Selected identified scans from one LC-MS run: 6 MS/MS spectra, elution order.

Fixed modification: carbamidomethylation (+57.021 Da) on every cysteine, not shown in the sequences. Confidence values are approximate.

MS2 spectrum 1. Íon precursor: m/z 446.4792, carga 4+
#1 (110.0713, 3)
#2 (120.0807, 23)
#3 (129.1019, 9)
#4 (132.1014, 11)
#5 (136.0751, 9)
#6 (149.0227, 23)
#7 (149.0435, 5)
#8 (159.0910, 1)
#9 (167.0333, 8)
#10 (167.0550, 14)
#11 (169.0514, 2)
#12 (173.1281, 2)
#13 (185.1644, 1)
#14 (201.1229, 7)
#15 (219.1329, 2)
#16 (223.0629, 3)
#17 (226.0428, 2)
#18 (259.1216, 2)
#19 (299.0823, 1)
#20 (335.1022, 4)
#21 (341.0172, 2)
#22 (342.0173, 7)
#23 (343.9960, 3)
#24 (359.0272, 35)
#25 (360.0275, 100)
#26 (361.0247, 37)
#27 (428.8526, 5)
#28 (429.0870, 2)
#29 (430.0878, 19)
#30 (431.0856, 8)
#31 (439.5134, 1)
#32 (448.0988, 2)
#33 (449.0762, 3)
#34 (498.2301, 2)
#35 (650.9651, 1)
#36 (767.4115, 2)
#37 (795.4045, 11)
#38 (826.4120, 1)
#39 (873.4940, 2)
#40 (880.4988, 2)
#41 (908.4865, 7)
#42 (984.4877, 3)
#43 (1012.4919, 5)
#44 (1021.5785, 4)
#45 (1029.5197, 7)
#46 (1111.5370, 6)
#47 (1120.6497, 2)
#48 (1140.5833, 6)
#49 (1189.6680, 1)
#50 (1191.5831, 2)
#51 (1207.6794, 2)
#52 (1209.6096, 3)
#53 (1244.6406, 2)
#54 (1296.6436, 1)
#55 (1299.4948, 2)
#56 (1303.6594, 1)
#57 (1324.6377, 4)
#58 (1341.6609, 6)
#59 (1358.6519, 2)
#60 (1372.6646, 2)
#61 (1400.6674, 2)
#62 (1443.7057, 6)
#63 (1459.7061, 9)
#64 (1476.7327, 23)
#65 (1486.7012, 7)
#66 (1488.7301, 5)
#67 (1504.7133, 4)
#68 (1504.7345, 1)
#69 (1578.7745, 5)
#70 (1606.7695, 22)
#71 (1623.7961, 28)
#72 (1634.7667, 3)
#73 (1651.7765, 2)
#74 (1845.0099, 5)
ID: PREDRATWKSNYFL
Probability: 99%
PTMs: none
Mass error: +1.6 ppm
Backbone bonds with an ion: 7 of 13
Species: Mus musculus
Ion assignments: [(120.0807, "imm F"), (132.1014, "y1"), (136.0751, "imm Y"), (159.0910, "imm W"), (498.2301, "b4"), (826.4120, "b7"), (1012.4919, "b8"), (1111.5370, "y9-H2O"), (1140.5833, "b9"), (1209.6096, "b10-H2O"), (1324.6377, "b11-NH3"), (1341.6609, "b11"), (1476.7327, "a12"), (1486.7012, "b12-H2O"), (1504.7345, "b12"), (1623.7961, "a13"), (1634.7667, "b13-NH3"), (1651.7765, "b13")]

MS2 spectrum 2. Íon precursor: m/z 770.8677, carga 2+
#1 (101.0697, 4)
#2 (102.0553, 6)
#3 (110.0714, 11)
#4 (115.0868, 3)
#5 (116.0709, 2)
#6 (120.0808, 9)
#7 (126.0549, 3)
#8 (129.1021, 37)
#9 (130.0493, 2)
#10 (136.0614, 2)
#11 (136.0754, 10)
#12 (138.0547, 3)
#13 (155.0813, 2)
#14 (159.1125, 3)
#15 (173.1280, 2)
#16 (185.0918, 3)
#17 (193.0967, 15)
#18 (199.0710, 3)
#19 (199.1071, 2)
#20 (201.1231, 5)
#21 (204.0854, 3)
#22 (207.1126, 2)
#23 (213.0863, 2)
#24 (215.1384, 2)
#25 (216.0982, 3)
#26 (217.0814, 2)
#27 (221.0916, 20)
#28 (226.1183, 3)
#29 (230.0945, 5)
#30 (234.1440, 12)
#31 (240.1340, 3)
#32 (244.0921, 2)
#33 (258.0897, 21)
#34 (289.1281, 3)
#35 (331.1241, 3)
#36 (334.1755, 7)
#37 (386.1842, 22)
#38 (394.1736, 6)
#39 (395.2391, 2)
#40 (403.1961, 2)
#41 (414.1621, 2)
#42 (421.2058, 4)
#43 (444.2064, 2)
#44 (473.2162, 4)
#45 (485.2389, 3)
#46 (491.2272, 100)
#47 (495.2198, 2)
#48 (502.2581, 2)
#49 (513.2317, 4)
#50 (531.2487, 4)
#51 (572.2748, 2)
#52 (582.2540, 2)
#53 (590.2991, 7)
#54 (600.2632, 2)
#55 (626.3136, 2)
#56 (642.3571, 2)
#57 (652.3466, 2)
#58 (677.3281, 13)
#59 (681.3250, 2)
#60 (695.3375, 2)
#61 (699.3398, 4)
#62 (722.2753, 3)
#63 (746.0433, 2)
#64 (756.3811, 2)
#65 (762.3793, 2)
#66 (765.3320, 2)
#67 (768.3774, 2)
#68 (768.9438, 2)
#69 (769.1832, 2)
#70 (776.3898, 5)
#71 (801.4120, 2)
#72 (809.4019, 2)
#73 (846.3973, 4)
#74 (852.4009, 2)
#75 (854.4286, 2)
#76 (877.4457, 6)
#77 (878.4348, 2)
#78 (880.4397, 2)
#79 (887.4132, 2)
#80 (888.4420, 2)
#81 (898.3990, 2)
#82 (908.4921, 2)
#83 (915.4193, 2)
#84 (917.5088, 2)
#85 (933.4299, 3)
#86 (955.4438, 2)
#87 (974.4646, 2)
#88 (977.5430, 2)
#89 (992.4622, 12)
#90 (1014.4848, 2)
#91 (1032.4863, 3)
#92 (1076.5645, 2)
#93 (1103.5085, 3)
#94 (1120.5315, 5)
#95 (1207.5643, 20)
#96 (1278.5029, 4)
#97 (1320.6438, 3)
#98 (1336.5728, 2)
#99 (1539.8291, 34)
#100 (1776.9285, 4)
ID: GYLSQDTVSVPCKS
Probability: 99%
PTMs: only the fixed ones
Mass error: -2.0 ppm
Backbone bonds with an ion: 11 of 13
Ion assignments: [(101.0697, "imm Q"), (136.0754, "imm Y"), (173.1280, "LS-CO internal"), (193.0967, "a2"), (199.0710, "DT-H2O internal"), (201.1231, "LS internal"), (216.0982, "SQ internal"), (217.0814, "DT internal"), (221.0916, "b2"), (230.0945, "PC-CO internal"), (234.1440, "y2"), (244.0921, "QD internal"), (258.0897, "PC internal"), (331.1241, "SQD internal"), (334.1755, "b3"), (386.1842, "PCK internal"), (394.1736, "y3"), (403.1961, "b4-H2O"), (421.2058, "b4"), (444.2064, "LSQD internal"), (473.2162, "y4-H2O"), (491.2272, "y4"), (531.2487, "b5-H2O"), (572.2748, "y5-H2O"), (590.2991, "y5"), (677.3281, "y6"), (765.3320, "b7"), (776.3898, "y7"), (846.3973, "b8-H2O"), (877.4457, "y8"), (933.4299, "b9-H2O"), (974.4646, "y9-H2O"), (992.4622, "y9"), (1032.4863, "b10-H2O"), (1103.5085, "y10-NH3"), (1120.5315, "y10"), (1207.5643, "y11"), (1320.6438, "y12")]

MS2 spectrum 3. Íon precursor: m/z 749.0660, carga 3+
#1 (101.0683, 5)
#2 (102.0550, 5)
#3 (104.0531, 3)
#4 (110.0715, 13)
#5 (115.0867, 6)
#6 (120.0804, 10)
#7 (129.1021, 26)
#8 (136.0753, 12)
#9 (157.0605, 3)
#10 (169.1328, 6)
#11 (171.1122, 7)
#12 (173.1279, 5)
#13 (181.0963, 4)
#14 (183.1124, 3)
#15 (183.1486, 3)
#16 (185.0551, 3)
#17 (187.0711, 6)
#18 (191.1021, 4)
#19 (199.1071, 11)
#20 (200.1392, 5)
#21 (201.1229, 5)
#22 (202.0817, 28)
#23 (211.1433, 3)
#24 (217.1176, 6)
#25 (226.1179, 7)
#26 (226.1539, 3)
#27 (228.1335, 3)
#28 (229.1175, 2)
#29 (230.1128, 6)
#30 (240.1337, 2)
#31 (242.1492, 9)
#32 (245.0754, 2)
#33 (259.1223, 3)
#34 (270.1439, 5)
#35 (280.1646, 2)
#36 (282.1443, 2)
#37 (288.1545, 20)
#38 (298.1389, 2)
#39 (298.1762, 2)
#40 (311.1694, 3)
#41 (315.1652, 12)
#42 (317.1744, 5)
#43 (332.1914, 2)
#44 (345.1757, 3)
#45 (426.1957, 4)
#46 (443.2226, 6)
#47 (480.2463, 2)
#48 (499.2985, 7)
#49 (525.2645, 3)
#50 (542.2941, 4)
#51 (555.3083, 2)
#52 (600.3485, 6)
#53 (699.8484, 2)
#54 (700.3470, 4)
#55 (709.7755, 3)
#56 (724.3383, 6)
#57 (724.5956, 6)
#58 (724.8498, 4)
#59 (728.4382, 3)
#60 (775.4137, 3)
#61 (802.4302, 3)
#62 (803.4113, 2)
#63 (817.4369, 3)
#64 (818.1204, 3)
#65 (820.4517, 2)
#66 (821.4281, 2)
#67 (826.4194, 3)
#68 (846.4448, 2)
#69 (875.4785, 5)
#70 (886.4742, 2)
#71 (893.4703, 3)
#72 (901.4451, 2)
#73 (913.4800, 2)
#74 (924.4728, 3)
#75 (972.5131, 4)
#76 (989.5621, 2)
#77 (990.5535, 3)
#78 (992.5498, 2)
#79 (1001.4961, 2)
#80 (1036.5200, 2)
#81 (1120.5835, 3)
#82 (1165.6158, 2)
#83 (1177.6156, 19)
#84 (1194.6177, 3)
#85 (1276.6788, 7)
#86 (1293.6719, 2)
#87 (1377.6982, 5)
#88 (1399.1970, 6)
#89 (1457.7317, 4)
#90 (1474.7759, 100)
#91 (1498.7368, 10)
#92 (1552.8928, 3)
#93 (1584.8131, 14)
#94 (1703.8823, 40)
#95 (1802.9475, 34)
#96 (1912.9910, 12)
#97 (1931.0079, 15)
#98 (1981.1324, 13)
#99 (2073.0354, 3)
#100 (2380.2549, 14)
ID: SNLQVTQPTVGMNFKTPRGAV
Probability: 99%
PTMs: none
Mass error: +3.4 ppm
Backbone bonds with an ion: 11 of 20
Species: Mus musculus
Ion assignments: [(104.0531, "imm M"), (120.0804, "imm F"), (171.1122, "y2-H2O"), (173.1279, "VT-CO internal"), (181.0963, "PT-H2O internal"), (183.1124, "VT-H2O internal"), (185.0551, "b2-NH3"), (199.1071, "PT internal"), (201.1229, "VT internal"), (202.0817, "b2"), (226.1179, "QP internal"), (228.1335, "y3-H2O"), (230.1128, "TQ internal"), (242.1492, "LQ internal"), (280.1646, "PTV-H2O internal"), (298.1389, "b3-NH3"), (298.1762, "PTV internal"), (315.1652, "b3"), (426.1957, "b4-NH3"), (443.2226, "b4"), (499.2985, "y5"), (525.2645, "b5-NH3"), (542.2941, "b5"), (600.3485, "y6"), (728.4382, "y7"), (893.4703, "y17-NH3++"), (972.5131, "y9-NH3"), (1120.5835, "y10"), (1177.6156, "y11"), (1276.6788, "y12"), (1474.7759, "y14"), (1584.8131, "y15-H2O"), (1703.8823, "y16"), (1802.9475, "y17"), (1912.9910, "y18-H2O"), (1931.0079, "y18")]

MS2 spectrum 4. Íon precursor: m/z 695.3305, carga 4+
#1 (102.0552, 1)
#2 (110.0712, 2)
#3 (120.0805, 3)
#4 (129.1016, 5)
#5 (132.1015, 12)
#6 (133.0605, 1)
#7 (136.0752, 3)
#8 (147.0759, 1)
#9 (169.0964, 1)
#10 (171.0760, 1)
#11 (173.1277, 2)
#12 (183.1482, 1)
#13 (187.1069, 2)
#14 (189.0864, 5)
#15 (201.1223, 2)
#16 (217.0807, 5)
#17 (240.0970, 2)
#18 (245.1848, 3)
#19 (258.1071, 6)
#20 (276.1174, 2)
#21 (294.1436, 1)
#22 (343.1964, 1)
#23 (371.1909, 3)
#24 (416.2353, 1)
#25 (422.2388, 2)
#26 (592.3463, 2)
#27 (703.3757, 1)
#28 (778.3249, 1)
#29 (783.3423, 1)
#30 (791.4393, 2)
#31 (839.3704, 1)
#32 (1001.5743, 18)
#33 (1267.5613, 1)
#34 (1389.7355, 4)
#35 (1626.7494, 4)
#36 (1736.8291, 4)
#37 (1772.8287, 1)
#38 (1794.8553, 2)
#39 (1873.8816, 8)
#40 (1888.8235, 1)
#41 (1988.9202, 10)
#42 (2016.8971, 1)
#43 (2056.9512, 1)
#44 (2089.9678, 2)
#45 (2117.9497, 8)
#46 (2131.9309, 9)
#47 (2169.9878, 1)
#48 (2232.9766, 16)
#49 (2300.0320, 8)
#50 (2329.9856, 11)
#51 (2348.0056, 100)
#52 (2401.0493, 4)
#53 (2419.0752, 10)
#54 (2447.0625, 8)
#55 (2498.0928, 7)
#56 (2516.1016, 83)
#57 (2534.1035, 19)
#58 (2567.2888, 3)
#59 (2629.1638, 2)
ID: SEENFDGNRVFRVSVHDEDDVSLI
Probability: 90%
PTMs: none
Mass error: +1.3 ppm
Backbone bonds with an ion: 10 of 23
Species: Mus musculus
Ion assignments: [(102.0552, "imm E"), (110.0712, "imm H"), (120.0805, "imm F"), (132.1015, "y1"), (169.0964, "VS-H2O internal"), (173.1277, "SL-CO internal"), (187.1069, "VS internal"), (189.0864, "a2"), (201.1223, "SL internal"), (217.0807, "b2"), (245.1848, "y2"), (783.3423, "b20+++"), (1267.5613, "b22++"), (1736.8291, "b15"), (1873.8816, "b16"), (1988.9202, "b17"), (2089.9678, "a18"), (2117.9497, "b18"), (2232.9766, "b19"), (2329.9856, "b20-H2O"), (2348.0056, "b20"), (2419.0752, "a21"), (2447.0625, "b21"), (2516.1016, "b22-H2O"), (2534.1035, "b22"), (2629.1638, "b23-H2O")]

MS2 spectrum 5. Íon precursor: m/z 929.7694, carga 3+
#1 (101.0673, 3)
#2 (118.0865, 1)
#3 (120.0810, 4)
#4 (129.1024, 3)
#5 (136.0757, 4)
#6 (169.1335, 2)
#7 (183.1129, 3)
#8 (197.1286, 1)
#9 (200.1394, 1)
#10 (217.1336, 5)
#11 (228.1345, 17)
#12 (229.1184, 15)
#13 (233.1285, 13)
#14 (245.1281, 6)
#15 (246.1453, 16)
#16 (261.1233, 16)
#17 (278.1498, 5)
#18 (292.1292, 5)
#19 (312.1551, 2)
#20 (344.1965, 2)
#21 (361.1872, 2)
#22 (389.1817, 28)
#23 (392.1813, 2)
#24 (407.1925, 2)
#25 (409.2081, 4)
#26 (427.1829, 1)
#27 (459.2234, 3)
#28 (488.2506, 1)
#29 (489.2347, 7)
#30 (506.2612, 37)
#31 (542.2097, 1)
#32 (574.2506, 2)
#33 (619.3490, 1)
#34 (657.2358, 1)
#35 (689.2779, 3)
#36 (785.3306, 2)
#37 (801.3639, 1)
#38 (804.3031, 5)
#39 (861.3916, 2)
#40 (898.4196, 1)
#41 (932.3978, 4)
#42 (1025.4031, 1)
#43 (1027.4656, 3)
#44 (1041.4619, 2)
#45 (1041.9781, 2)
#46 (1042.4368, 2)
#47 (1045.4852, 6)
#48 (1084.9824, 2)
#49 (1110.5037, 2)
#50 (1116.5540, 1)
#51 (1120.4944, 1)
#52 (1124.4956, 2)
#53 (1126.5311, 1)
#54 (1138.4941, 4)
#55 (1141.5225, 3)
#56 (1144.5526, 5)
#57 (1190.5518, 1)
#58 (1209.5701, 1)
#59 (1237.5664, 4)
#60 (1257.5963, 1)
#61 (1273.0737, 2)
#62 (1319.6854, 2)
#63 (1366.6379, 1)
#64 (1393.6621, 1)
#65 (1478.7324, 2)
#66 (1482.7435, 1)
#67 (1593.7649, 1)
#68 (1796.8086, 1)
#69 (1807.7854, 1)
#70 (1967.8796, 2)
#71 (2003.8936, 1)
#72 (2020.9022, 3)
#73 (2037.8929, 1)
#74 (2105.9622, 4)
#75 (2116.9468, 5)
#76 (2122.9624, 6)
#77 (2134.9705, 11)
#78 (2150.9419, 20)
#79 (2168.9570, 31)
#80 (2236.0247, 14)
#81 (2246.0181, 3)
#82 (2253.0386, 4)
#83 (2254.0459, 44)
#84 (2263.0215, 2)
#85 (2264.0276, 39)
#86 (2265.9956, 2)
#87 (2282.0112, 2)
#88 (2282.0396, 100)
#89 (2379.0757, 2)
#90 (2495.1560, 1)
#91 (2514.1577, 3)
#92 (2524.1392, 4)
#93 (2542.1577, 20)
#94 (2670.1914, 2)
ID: FPVDDDDKIVGGYTCRENSIPYQV
Probability: 99%
PTMs: only the fixed ones
Mass error: +0.2 ppm
Backbone bonds with an ion: 17 of 23
Species: Mus musculus
Ion assignments: [(118.0865, "y1"), (120.0810, "imm F"), (136.0757, "imm Y"), (169.1335, "PV-CO internal"), (197.1286, "PV internal"), (217.1336, "a2"), (228.1345, "y2-H2O"), (229.1184, "y2-NH3"), (233.1285, "PY-CO internal"), (245.1281, "b2"), (246.1453, "y2"), (261.1233, "PY internal"), (292.1292, "YQ internal"), (312.1551, "PVD internal"), (344.1965, "b3"), (389.1817, "PYQ internal"), (392.1813, "y3-NH3"), (409.2081, "y3"), (427.1829, "PVDD internal"), (459.2234, "b4"), (488.2506, "y4-H2O"), (489.2347, "y4-NH3"), (506.2612, "y4"), (542.2097, "PVDDD internal"), (574.2506, "b5"), (619.3490, "y5"), (657.2358, "PVDDDD internal"), (689.2779, "b6"), (804.3031, "b7"), (932.3978, "b8"), (1027.4656, "b9-H2O"), (1041.4619, "b18++"), (1045.4852, "b9"), (1084.9824, "b19++"), (1116.5540, "a10"), (1126.5311, "b10-H2O"), (1141.5225, "b20++"), (1144.5526, "b10"), (1366.6379, "y11"), (1967.8796, "b17"), (2150.9419, "b19-H2O"), (2168.9570, "b19"), (2254.0459, "a20"), (2264.0276, "b20-H2O"), (2282.0396, "b20"), (2379.0757, "b21"), (2514.1577, "a22"), (2524.1392, "b22-H2O"), (2542.1577, "b22"), (2670.1914, "b23")]

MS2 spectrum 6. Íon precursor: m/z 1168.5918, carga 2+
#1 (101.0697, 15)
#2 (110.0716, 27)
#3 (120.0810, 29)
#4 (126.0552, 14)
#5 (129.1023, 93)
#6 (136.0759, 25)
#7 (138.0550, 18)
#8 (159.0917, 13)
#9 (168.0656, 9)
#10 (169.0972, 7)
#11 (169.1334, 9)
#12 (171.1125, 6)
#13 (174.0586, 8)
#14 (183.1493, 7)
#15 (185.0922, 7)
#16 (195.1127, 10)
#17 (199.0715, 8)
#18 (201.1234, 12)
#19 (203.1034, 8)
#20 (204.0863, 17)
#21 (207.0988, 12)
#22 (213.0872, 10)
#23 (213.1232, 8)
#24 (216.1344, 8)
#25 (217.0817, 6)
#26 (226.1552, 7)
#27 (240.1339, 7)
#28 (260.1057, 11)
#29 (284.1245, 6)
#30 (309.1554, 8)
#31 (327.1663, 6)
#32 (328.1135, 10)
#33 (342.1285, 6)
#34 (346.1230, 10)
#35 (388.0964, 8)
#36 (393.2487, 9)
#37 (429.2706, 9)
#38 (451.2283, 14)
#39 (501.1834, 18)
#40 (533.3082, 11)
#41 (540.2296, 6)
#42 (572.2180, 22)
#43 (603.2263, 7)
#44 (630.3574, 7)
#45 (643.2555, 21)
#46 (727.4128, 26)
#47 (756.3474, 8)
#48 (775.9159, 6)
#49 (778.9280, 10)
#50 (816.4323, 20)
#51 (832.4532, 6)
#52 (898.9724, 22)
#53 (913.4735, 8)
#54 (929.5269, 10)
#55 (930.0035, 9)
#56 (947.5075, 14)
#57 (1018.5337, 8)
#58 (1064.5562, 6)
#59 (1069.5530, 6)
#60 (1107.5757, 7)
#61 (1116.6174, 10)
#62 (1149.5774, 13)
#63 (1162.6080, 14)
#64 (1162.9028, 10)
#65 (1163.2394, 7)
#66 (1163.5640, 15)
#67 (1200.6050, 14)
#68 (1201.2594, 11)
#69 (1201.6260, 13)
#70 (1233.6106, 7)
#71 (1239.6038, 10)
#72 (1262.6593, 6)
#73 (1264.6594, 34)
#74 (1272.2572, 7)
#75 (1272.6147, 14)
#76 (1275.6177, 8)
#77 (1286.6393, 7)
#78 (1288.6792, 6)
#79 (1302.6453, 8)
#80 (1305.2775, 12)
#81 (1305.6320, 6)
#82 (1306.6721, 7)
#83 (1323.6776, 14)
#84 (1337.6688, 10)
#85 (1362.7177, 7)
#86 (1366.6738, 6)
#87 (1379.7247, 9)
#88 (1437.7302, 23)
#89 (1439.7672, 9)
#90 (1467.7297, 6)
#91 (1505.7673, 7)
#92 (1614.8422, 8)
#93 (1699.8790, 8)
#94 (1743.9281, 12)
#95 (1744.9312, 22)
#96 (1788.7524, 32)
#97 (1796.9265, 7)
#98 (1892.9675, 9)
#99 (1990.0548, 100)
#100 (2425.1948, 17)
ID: (ac)-SSEPPPPPLQPPTHQTSVGLLD
Probability: 90%
PTMs: acetylation on the N-terminus
Mass error: -0.2 ppm
Backbone bonds with an ion: 8 of 21
Species: Mus musculus
Ion assignments: [(101.0697, "imm Q"), (110.0716, "imm H"), (199.0715, "b2-H2O"), (217.0817, "b2"), (328.1135, "b3-H2O"), (346.1230, "b3"), (540.2296, "b5"), (832.4532, "y8"), (898.9724, "y17++"), (947.5075, "y18++"), (1149.5774, "y11-H2O"), (1264.6594, "y12"), (1505.7673, "y14"), (1699.8790, "y16"), (1796.9265, "y17")]

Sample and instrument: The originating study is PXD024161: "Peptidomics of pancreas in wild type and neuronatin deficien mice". Organism of origin: Mus musculus. The peptides were not produced by a protease digestion step. Instrument: Q Exactive.